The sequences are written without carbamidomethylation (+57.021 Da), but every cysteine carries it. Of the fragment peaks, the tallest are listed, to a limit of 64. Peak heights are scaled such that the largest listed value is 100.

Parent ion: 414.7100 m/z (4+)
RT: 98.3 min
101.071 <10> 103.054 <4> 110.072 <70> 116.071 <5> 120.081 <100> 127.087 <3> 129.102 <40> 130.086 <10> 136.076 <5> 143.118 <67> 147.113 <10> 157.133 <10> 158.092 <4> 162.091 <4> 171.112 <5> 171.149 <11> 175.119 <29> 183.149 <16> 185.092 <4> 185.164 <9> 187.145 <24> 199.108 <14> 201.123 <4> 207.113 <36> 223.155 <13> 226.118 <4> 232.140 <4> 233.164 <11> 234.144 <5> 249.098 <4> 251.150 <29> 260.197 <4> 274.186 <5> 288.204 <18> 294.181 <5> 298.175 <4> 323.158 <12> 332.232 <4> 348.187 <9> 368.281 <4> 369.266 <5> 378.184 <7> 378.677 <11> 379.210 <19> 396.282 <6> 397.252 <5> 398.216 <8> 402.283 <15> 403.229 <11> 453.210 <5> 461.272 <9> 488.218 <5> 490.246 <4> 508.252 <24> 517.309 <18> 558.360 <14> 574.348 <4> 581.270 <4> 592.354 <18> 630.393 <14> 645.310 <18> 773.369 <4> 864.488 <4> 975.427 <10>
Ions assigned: y1 175.119 | y2 232.140 | y3 379.210 | y4 508.252 | y5 645.310 | y5++ 323.158 | y6 773.369 | y8 975.427 | y8++ 488.218 | b2 171.112 | y1-NH3 158.092 | y6-H2O++ 378.184 | y6-NH3++ 378.677 | a2 143.118 | LS internal 201.123 | LH-CO internal 223.155 | LH internal 251.150 | FLH internal 398.216 | HLSN(deam) internal 453.210 | Q immonium 101.071 | H immonium 110.072 | F immonium 120.081
Suggested sequence: GIFLHLSN(deam)QHEFGR, leaning; alternatively GIFLHLSNQ(deam)HEFGR, doubtful
Species: Homo sapiens

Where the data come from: The sample comes from Homo sapiens. The sample: strain: primary human umbilical vein endothelial cells (HUVEC); material: cells; extract: nuclear protein fraction; treatment: untreated control; method: Q Exactive, data-dependent label-free. Protease used: trypsin. Peptides were fragmented with HCD.